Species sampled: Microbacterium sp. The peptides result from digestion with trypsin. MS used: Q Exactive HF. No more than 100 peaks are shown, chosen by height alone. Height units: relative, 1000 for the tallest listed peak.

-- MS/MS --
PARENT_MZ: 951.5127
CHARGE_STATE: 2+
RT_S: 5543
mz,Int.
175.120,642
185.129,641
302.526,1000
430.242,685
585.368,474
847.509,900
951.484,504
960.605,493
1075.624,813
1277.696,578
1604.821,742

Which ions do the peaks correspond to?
[(847.509, "y7"), (1075.624, "y9"), (1604.821, "y14"), (175.120, "y1"), (185.129, "b2"), (1277.696, "y11"), (960.605, "y8"), (585.368, "y5")]

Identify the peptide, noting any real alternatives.
1. LALPTESDN[+0.9840]LYVTPLVR (99%)